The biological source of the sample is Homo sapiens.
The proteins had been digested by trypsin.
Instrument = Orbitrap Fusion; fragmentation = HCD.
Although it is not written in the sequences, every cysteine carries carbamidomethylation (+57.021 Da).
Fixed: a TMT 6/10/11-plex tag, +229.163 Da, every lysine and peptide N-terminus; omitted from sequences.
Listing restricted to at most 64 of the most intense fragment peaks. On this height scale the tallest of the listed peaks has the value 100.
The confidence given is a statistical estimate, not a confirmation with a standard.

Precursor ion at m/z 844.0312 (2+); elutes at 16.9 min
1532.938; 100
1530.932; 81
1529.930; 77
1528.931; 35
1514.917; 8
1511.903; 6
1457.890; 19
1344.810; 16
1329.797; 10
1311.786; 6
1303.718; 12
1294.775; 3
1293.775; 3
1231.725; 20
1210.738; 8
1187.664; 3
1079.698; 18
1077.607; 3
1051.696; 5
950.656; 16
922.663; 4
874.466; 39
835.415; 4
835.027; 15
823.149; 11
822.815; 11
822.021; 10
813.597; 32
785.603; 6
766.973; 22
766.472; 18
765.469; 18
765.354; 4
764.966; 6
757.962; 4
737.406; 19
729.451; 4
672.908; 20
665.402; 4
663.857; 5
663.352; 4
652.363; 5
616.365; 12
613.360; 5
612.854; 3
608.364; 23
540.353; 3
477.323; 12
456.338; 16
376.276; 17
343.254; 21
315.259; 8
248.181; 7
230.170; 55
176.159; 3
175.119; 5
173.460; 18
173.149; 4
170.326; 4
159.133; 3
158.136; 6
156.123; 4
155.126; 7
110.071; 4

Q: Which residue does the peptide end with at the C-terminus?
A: Residue: lysine (K).

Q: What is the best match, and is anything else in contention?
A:
1) LIKHEMTK	high, 99%

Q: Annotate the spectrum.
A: 110.071 = H immonium, 230.170 = whole tag, 315.259 = a1, 343.254 = b1, 376.276 = y1, 456.338 = b2, 477.323 = y2, 540.353 = b5++, 608.364 = y3, 616.365 = y6++, 672.908 = y7++, 737.406 = y4, 785.603 = a3, 813.597 = b3, 835.027 = parent-H2O++, 874.466 = y5, 922.663 = a4, 950.656 = b4, 1079.698 = b5, 1210.738 = b6, 1231.725 = y6, 1293.775 = b7-H2O, 1294.775 = b7-H2O isotope, 1311.786 = b7, 1344.810 = y7

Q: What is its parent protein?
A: Mitochondrial pyruvate carrier 1 (MPC1, Q9Y5U8), residues 98 to 105.

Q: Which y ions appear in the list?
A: y1, y2, y3, y4, y5, y6 and y7.

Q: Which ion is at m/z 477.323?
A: What appears at m/z 477.323 is y2, namely the last 2 residues (TK), charge 1+.